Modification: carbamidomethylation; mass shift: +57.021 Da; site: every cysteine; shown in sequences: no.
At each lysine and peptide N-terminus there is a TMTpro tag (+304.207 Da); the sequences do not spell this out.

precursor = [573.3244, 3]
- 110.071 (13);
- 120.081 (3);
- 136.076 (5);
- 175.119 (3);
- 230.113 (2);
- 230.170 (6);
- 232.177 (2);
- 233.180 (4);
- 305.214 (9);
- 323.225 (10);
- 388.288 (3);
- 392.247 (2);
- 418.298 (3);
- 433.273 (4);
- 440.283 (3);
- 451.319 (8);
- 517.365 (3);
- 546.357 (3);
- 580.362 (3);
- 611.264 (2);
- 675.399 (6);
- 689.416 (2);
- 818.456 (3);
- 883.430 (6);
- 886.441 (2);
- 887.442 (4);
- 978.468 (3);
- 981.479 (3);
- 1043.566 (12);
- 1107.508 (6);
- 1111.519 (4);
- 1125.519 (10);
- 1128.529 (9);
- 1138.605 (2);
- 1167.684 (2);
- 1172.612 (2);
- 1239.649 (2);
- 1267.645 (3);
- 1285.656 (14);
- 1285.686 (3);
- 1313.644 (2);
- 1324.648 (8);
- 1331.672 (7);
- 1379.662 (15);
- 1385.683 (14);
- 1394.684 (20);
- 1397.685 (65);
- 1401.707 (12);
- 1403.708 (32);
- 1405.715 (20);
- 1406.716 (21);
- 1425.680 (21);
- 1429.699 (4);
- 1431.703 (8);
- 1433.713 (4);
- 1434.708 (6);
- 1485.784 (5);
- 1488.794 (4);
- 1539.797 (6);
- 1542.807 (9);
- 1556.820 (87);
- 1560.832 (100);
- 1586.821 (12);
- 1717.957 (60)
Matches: {"QLEAQLEEK and a sodium ion in place of a proton (+21.982 Da), position not fixed by the fragments": "35%"}
Observed mass: 1716.951 Da
Peak assignments: 451.32 y1 | 580.36 y2 | 1043.57 y6 | 1172.61 y7 | 1285.69 y8 | 433.27 b1 | 546.36 b2 | 675.40 b3 | 1138.61 b7 | 1267.65 b8 | 1239.65 a8 | 1717.96 p | 305.21 cleaved tag

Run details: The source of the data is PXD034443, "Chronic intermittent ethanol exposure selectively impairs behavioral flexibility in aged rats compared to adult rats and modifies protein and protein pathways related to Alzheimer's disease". Source organism: Rattus norvegicus. The sample: material: hippocampus; time: aged (70 weeks old at start); tmt mix: ethanol gavage and water gavage rats; fraction: 18. Peptides were produced with trypsin as the protease. Recorded on Q Exactive HF.